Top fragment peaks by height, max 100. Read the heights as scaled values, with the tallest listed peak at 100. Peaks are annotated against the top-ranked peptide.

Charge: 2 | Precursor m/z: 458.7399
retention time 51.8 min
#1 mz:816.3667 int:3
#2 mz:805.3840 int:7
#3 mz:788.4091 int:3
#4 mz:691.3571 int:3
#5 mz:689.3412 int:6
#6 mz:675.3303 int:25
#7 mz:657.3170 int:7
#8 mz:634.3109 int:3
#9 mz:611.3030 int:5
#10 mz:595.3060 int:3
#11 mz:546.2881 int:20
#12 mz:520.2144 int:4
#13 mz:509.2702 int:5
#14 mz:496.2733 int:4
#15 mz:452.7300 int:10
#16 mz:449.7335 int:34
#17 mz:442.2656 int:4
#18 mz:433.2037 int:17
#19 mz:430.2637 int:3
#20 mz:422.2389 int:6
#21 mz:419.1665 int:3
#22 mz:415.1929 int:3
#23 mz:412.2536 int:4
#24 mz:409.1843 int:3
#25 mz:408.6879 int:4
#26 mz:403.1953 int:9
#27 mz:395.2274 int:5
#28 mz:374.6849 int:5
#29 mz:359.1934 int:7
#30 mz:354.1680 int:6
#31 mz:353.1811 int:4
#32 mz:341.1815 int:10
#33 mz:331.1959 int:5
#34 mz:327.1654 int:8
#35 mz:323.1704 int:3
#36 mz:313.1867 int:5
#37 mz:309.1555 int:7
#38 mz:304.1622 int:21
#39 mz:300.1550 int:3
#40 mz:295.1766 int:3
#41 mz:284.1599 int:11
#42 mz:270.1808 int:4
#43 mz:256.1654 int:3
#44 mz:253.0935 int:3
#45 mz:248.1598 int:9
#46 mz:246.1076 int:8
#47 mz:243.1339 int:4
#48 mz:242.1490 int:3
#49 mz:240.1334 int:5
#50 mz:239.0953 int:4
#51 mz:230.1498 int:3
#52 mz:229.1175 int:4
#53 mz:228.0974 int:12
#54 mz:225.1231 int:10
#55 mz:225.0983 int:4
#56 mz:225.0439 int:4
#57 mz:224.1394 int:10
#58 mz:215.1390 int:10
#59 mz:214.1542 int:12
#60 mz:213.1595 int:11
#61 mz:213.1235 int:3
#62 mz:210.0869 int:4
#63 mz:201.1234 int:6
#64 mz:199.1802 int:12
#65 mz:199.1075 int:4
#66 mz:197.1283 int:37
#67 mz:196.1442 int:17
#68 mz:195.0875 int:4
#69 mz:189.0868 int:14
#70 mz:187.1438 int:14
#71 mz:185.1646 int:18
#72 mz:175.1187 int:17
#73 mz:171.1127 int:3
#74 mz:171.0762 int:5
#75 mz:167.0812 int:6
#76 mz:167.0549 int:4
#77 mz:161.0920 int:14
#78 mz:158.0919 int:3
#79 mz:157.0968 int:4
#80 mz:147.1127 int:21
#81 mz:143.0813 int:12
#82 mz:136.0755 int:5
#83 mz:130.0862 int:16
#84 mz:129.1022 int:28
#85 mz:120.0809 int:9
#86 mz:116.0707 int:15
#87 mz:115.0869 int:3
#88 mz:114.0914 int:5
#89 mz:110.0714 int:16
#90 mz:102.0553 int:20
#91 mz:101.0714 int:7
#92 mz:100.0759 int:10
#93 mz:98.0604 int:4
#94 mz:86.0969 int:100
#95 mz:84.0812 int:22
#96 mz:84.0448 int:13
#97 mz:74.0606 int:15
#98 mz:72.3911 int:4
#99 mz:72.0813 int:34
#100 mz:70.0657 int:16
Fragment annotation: 175.1187 -> y1, 304.1622 -> y2, 433.2037 -> y3, 546.2881 -> y4, 675.3303 -> y5, 788.4091 -> y6, 242.1490 -> b2, 158.0919 -> y1-NH3, 415.1929 -> y3-H2O, 657.3170 -> y5-H2O, 224.1394 -> b2-H2O, 225.1231 -> b2-NH3, 353.1811 -> b3-H2O, 354.1680 -> b3-NH3, 595.3060 -> b5-H2O, 101.0714 -> a1, 214.1542 -> a2, 449.7335 -> p-H2O²⁺, 84.0448 -> Imm-E-H2O, 86.0969 -> Imm-L/I, 102.0553 -> Imm-E
Shortlist: {"QLELEER": "99%"}
Chemical formula: C38H65N11O15 | Calculated mass: 915.4662 Da | Precursor error: -1.0 ppm | Share of listed intensity explained: 34% | Cleavages seen: 6 of 6 | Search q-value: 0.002 | Measured neutral mass: 915.465 Da | Order taken from the database: none

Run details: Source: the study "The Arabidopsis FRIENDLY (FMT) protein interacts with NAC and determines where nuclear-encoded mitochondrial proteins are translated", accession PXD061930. The material is from Arabidopsis thaliana. Seedlings grown 8 days in liquid medium, labelled 6 h with 100 µM biotin (optionally 1 h cycloheximide pre-treatment); streptavidin purification of biotinylated proteins, on-bead trypsin digestion; EASY-nLC 1000 with Q Exactive Plus. The sample: material: seedlings; time: 8 days growth, 6 h biotin labelling; medium: liquid medium; extract: streptavidin-purified biotinylated proteins, on-bead trypsin digest. Digestion enzyme: trypsin. The instrument was Q Exactive Plus.